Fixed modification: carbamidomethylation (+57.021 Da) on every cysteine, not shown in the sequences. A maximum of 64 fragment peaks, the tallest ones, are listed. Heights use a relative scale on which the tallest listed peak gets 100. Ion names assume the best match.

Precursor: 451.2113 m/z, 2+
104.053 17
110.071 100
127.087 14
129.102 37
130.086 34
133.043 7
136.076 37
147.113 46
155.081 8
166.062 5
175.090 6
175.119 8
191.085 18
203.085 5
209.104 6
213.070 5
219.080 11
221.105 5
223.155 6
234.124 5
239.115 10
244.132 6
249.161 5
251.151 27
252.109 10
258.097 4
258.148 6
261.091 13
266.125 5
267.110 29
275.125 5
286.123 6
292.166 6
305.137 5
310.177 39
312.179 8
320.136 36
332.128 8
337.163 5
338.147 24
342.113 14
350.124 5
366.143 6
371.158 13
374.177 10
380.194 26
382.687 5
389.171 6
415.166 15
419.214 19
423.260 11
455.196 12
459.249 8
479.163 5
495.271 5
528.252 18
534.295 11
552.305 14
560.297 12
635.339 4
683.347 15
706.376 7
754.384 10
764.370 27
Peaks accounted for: 147.113 -> y1, 310.177 -> y2, 423.260 -> y3, 552.305 -> y4, 683.347 -> y5, 754.384 -> y6, 219.080 -> b2, 350.124 -> b3, 479.163 -> b4, 129.102 -> y1-H2O, 130.086 -> y1-NH3, 292.166 -> y2-H2O, 534.295 -> y4-H2O, 155.081 -> b2-CH4SO, 286.123 -> b3-CH4SO, 415.166 -> b4-CH4SO, 528.252 -> b5-CH4SO, 191.085 -> a2, 419.214 -> parent-CH4SO++, 332.128 -> int(AME), 374.177 -> int(MEL), 104.053 -> imm M, 136.076 -> imm Y
Rank 1: M(+15.99)AMELYK (0.99)
Modifications: oxidation on M1
Chemical formula: C39H64N8O12S2
Intensity explained: 44%
Backbone bonds with an ion: 6 of 6
Protein match: C4b-binding protein alpha chain isoform X1 (C4BPA, A0A6J2ESF8)
Protein positions: 598-604
Protein's organism: Zalophus californianus
Order taken from the database: none

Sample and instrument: The specimen is from Zalophus californianus. Sample conditions: material: plasma, undepleted. The proteins underwent trypsin digestion. Acquisition was done on Orbitrap Fusion Lumos.